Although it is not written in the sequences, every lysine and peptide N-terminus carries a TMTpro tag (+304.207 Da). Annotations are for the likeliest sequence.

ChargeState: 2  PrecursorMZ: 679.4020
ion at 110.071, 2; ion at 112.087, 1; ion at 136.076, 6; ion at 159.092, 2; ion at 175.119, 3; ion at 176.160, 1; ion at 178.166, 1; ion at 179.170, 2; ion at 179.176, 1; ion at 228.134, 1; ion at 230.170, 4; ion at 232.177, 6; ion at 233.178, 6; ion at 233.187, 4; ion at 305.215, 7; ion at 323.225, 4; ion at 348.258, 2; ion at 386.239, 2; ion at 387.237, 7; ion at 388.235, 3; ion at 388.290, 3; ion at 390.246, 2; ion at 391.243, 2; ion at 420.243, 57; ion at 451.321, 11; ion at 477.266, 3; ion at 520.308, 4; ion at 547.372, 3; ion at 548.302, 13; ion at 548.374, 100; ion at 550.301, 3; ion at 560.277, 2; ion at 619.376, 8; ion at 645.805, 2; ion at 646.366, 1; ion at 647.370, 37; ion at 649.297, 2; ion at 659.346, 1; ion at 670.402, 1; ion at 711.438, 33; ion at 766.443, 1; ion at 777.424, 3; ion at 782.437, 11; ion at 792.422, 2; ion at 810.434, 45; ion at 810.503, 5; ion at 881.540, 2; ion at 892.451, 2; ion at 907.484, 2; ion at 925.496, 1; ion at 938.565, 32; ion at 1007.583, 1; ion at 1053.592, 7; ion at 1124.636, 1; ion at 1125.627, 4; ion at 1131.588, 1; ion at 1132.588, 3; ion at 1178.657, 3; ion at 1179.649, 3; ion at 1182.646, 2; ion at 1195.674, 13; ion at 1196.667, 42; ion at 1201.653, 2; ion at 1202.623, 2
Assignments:
- y1, 451.321
- y2, 548.374
- y3, 711.438
- y4, 810.503
- y5, 881.540
- y6, 938.565
- b1, 420.243
- b2, 477.266
- b3, 548.302
- b4, 647.370
- b5, 810.434
- b6, 907.484
- b5-H2O, 792.422
- a3, 520.308
- a4, 619.376
- a5, 782.437
- parent-H2O^2+, 670.402
- int. GAV, 228.134
- imm(Y), 136.076
- cleaved tag, 305.215
Proposed peptide: N[Deamidated]GAVYPK - 99%
Chemical formula: C50[13C]14H102N10[15N]4O17 | Calculated mass: 1356.7898 Da | Precursor mass error: -0.3 ppm | Explained intensity: 70% | Bond coverage: 6 of 6 | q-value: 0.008 | Taxon: Mus musculus | Measured neutral mass: 1356.789 Da | Residues whose order the peaks leave open: none

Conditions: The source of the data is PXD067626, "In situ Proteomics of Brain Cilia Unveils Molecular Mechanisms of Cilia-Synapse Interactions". Sample organism: Mus musculus. Experimental condition: extract: streptavidin-enriched biotinylated proteins; fraction: fraction 4. Enzyme used for proteolysis: trypsin. The method of fragmentation was HCD.